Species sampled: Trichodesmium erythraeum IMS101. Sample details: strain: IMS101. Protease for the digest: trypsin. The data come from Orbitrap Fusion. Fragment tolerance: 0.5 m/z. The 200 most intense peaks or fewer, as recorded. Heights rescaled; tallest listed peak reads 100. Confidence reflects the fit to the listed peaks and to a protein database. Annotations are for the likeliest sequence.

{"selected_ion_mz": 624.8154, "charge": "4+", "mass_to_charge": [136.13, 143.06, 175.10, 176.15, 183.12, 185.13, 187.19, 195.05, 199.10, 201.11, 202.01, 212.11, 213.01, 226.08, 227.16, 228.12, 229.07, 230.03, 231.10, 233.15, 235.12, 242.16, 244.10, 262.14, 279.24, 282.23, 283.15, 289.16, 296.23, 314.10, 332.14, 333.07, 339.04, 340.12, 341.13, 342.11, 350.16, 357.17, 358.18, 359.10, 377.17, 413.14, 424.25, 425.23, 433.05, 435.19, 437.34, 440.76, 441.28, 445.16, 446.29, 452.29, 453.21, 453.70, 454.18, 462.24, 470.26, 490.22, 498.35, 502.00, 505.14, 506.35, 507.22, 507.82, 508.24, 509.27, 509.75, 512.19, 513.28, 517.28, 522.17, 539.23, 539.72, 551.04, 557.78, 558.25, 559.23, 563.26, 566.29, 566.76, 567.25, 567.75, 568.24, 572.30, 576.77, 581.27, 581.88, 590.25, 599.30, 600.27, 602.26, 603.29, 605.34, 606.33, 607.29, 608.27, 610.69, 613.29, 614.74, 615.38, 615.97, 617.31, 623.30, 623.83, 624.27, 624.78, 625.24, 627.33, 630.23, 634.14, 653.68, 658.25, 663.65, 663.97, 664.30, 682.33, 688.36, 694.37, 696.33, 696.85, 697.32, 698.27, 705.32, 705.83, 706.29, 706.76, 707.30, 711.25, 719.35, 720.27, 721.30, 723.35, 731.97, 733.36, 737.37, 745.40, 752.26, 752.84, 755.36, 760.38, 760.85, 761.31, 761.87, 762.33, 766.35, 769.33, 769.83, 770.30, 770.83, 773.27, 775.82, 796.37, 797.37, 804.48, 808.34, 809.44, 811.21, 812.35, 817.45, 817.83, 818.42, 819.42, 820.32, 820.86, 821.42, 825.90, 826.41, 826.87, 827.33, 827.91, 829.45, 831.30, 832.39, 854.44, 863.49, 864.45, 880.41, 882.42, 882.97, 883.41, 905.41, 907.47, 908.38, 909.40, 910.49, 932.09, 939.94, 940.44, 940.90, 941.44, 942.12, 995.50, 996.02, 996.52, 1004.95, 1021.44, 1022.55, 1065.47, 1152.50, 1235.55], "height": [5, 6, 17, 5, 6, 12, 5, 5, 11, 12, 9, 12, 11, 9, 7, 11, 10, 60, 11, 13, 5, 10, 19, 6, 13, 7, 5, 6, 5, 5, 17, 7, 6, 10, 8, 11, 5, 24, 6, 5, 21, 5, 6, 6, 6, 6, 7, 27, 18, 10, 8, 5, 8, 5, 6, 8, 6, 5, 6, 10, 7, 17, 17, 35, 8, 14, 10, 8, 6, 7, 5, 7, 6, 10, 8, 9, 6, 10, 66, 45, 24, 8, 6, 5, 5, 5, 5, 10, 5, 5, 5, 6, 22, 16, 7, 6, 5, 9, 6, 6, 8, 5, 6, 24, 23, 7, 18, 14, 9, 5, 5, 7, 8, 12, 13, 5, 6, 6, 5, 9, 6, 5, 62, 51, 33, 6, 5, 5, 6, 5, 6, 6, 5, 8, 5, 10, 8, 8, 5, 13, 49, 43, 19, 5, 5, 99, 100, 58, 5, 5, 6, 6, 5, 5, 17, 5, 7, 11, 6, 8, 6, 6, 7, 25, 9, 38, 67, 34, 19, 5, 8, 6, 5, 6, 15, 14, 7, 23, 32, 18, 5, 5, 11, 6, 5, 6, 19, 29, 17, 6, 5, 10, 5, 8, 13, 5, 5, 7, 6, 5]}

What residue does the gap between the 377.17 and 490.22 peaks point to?
The interval measures 113.05 and matches leucine or isoleucine (L/I), residue mass 113.08.

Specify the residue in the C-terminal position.
Arginine, symbol R.

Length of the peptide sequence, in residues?
The peptide is 20 residues long.

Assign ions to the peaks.
175.10 = y1; 627.33 = y5; 566.29 = y9++; 705.32 = y11++; 769.83 = y12++; 826.41 = y13++; 882.97 = y14++; 940.44 = y15++; 230.03 = b2; 377.17 = b3; 490.22 = b4; 733.36 = b6; 863.49 = y7-NH3; 212.11 = b2-H2O; 136.13 = immonium Y

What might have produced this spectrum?
  DNFLQDLIQYDNHPRPNIQR 0.99

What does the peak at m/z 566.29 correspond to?
m/z 566.29 corresponds to y9++, i.e. the last 9 residues (NHPRPNIQR), charge 2+.

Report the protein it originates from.
Uncharacterized protein (Tery_1707, Q114V2), residues 322 to 341.

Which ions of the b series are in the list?
b2, b3, b4 and b6.

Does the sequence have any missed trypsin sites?
Zero.